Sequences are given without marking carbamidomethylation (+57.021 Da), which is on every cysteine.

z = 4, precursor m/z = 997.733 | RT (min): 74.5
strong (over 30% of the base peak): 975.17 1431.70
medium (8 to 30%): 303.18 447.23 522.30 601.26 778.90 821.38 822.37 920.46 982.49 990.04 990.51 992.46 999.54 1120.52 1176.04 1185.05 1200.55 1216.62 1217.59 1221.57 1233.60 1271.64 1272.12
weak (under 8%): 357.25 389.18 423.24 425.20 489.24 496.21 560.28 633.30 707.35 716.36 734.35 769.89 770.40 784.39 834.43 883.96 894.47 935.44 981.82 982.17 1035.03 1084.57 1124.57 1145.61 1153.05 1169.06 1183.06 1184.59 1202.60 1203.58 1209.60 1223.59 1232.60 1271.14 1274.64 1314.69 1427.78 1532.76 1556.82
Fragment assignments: 303.18 -> y(2) | 489.24 -> y(4) | 560.28 -> y(5) | 707.35 -> y(6) | 734.35 -> y(19)+++ | 821.38 -> y(7) | 935.44 -> y(8) | 992.46 -> y(9) | 1120.52 -> y(10) | 1184.59 -> b(12) | 1221.57 -> y(11) | 1223.59 -> y(21)-NH3++
Peptide: ALTDNAQSLVNGAAQAVYNKFPYTTQTQGNNFAADQR (prob. 90%)
Modified residues: none; Formula: C172H263N51O59; Theoretical neutral mass: 3986.9147 Da; Intensity explained: 20%; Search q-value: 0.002; Protein match: C-phycocyanin alpha subunit (cpcA, Q54715); Neutral mass: 3986.903 Da

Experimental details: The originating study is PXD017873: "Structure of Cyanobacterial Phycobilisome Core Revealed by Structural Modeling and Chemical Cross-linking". Organism(s): Synechocystis sp. PCC 6803 substr. GT-S. The sample: treatment: BS3 chemical cross-linking. Protease: trypsin. Note that the instrument was Q Exactive HF.